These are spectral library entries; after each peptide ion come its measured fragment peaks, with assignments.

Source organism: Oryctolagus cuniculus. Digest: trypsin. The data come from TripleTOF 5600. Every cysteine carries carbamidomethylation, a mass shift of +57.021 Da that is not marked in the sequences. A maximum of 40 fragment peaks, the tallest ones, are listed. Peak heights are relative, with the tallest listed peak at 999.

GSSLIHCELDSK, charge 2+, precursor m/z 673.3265
110.072 333 imm. H
129.101 320
130.085 140 y1-NH3
155.092 161
214.082 502 b3-H2O
232.095 196 b3
234.144 999 y2
262.082 165
282.141 129
290.082 219 internal-CE
298.097 579 internal-HC
299.170 236
317.184 264 a4
318.120 127
327.170 356 b4-H2O
345.175 142 b4
349.176 175 y3
388.184 172
409.127 302
411.176 192
427.139 344
462.256 221 y4
487.256 163
518.194 140 internal-CELD
540.220 374
567.325 174
591.309 128 y5
595.325 165 b6
600.335 127
653.314 154
655.250 472
742.287 141
751.338 719 y6
755.356 137 b7
768.343 151
888.386 132
888.390 994 y7
903.458 172
1001.470 323 y8
1112.522 174 b10
Confidence: 0.99

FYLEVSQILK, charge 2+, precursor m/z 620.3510
120.083 282 imm. F
129.100 169
133.084 338
136.077 508 imm. Y
147.113 226 y1
243.137 169
260.199 169 y2
266.166 116
277.114 113
283.143 999 a2
311.140 116 b2
329.184 282 internal-SQI
342.199 113
354.162 113
373.292 113
406.200 113 internal-YLE
451.184 113
463.201 113
511.180 113
522.245 113
525.222 113
529.285 113
556.275 113
557.278 116
588.372 282 y5
597.329 113
687.433 226 y6
706.315 113
759.405 113
816.478 395 y7
929.578 339 y8
1092.607 113
1272.622 56
1295.684 56
1382.800 56
1388.549 60
Confidence: 0.99

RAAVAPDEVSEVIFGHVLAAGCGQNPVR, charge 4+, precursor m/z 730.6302
102.054 73 imm. E
110.071 181 imm. H
175.120 97 y1
195.086 107 internal-GH
201.122 103
213.089 106 internal-PD
217.083 168 internal-SE
294.155 129 internal-GHV
316.153 103 internal-EVS
324.140 72
342.157 202 internal-FGH
353.228 73 y3-H2O
354.214 87 y3-NH3
370.255 110 a4
371.244 186 y3
398.255 149 b4
441.223 92 internal-FGHV
441.291 192 a5
455.241 88 b9++
468.264 86 y4-NH3
469.287 561 b5
485.281 78 y4
554.303 93
609.385 98
664.344 106 b7-NH3
670.357 162 y6
681.366 999 b7
782.420 165 a8
810.412 670 b8
830.393 89 y7
869.447 73
887.415 229 y8
909.482 80 b9
958.447 162 y9
978.496 103 b10-H2O
1029.491 306 y10
1125.560 201 b11
1142.568 384 y11
1241.614 143
1435.743 86 y14
Confidence: 0.99